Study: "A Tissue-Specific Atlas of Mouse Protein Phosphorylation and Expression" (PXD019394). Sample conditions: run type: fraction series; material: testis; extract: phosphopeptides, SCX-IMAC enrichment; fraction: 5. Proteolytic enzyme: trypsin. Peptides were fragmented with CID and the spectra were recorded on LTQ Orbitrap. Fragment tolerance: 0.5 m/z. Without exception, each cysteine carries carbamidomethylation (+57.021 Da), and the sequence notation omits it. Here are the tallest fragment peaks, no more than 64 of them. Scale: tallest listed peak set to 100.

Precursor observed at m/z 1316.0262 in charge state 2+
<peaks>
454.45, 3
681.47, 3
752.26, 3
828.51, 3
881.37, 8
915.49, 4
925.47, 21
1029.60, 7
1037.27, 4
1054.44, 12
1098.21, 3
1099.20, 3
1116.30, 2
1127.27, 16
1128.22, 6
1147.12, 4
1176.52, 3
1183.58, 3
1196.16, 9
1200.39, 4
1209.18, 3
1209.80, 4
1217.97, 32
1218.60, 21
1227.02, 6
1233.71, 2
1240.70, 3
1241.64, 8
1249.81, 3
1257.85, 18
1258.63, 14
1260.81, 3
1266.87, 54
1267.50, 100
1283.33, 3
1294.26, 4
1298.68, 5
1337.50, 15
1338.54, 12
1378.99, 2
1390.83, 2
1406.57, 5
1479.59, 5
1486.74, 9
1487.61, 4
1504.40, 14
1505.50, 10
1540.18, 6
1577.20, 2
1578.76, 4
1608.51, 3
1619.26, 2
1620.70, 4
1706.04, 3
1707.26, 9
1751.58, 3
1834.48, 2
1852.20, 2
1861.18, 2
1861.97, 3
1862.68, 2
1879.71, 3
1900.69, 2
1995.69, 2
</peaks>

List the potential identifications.
LKS[Phospho]VEDEMDS[Phospho]PGEEPFYTGQGR (high, 99%)

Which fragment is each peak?
y6: 681.47
y7: 828.51
y8: 925.47
y9: 1054.44
y10: 1183.58
y12: 1337.50
y13: 1504.40
y16: 1879.71
b6: 752.26
b7: 881.37
b9: 1127.27
b10: 1294.26
y9-NH3: 1037.27
y13-H3PO4: 1406.57
y16-NH3: 1862.68
b9-H3PO4: 1029.60
b13-H3PO4: 1479.59
b14-H3PO4: 1608.51
parent-H3PO4^2: 1267.50
b9+i: 1128.22
y12+i: 1338.54
y13+i: 1505.50